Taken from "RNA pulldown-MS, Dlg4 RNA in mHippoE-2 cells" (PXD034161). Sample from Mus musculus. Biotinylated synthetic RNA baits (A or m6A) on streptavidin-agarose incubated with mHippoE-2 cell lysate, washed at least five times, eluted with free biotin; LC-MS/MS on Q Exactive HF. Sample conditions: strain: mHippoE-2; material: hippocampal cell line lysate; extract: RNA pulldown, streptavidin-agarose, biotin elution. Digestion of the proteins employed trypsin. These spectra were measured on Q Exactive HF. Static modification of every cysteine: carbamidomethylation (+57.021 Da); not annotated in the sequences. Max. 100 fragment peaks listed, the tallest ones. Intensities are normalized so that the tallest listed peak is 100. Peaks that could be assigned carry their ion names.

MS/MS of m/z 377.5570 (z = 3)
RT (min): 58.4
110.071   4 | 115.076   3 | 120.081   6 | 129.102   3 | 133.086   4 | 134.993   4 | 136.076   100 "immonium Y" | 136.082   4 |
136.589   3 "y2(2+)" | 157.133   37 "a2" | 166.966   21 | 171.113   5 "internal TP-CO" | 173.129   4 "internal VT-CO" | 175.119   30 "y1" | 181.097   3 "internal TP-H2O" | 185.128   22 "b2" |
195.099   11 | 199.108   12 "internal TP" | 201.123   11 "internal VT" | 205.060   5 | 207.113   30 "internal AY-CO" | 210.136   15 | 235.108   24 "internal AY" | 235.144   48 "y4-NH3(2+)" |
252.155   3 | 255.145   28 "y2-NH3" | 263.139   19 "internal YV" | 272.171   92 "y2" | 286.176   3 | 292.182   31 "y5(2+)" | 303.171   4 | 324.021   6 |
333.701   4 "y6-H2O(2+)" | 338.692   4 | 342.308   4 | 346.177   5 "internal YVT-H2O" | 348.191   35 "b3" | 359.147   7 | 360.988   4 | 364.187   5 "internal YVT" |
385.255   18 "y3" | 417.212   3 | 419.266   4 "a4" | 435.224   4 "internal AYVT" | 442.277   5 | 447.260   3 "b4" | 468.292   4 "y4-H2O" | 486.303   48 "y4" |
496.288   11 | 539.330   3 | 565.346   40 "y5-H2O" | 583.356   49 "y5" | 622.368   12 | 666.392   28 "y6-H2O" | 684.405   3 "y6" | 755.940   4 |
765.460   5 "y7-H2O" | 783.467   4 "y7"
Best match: LAYVTPTIPR (confidence 99%)
Mods: none
Theoretical neutral mass: 1129.6495 Da
Precursor error: -0.3 ppm
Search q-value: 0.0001
Neutral mass: 1129.649 Da
Order not fixed by the main ion series: L1-A2